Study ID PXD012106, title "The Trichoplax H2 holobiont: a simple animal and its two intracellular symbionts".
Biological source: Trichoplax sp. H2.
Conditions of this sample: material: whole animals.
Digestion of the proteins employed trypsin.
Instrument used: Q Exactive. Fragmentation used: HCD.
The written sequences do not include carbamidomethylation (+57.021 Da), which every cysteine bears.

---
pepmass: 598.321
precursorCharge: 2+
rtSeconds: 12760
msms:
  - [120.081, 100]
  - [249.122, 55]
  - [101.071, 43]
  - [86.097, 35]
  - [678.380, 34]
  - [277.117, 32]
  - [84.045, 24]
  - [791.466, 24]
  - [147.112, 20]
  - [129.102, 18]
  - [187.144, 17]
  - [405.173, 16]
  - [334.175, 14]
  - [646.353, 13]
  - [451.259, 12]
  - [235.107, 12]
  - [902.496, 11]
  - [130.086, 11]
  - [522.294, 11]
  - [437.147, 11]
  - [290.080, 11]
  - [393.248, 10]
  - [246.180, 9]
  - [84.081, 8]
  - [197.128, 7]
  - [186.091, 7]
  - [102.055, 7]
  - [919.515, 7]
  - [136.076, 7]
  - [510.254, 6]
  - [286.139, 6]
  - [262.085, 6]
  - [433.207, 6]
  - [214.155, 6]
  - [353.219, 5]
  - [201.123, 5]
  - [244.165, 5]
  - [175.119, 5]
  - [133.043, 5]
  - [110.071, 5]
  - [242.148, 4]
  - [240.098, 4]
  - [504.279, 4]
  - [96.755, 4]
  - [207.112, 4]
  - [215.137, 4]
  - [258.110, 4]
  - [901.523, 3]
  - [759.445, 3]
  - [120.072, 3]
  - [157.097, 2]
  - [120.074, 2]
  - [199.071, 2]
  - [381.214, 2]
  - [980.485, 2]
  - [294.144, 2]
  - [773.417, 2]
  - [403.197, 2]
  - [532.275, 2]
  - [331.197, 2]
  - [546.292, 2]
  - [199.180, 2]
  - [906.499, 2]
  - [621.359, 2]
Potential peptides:
#1 FEQLGVEFVK	99%
Modified residues: none
Elemental formula: C57H86N12O16
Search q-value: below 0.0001
Interpreted peaks: 84.045 = imm E-H2O | 84.081 = imm K-NH3 | 86.097 = imm L/I | 101.071 = imm Q | 102.055 = imm E | 120.081 = imm F | 129.102 = y1-H2O+ | 130.086 = y1-NH3+ | 147.112 = y1+ | 157.097 = internal-GV | 214.155 = internal-QL-CO | 240.098 = internal-EQ-H2O | 242.148 = internal-QL | 246.180 = y2+ | 249.122 = a2+ | 258.110 = internal-EQ | 277.117 = b2+ | 286.139 = internal-GVE | 393.248 = y3+ | 405.173 = b3+ | 433.207 = internal-GVEF | 451.259 = y8-H2O++ | 504.279 = y4-H2O+ | 522.294 = y4+ | 621.359 = y5+ | 678.380 = y6+ | 791.466 = y7+ | 902.496 = y8-NH3+ | 919.515 = y8+